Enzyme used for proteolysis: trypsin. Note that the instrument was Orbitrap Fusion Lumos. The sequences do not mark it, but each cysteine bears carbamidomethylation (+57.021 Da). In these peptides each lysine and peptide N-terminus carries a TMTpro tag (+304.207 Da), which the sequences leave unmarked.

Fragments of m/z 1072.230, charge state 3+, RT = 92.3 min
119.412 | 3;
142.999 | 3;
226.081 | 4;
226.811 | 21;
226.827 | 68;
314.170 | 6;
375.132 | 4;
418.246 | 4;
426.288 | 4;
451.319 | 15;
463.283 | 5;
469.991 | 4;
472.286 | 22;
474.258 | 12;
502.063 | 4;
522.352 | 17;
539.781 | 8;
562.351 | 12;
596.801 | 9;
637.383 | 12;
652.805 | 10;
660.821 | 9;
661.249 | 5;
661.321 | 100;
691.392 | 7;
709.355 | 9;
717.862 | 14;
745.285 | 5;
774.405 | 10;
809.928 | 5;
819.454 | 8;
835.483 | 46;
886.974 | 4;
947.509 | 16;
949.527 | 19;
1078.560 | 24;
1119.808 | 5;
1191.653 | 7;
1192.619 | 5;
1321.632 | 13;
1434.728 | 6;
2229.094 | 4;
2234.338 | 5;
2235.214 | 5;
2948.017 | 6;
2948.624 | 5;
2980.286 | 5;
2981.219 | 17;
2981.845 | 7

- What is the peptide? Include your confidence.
  SAVEQQMNELLAEYLLENPTDAK (very strong)

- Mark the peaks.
  451.319 -> y1 | 522.352 -> y2 | 637.383 -> y3 | 835.483 -> y5 | 418.246 -> y5^2 | 949.527 -> y6 | 539.781 -> y7^2 | 1191.653 -> y8 | 463.283 -> b2 | 562.351 -> b3 | 691.392 -> b4 | 819.454 -> b5 | 947.509 -> b6 | 1078.560 -> b7 | 1321.632 -> b9 | 1434.728 -> b10 | 314.170 -> LAE internal | 375.132 -> MNE internal

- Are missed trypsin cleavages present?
  No site was missed.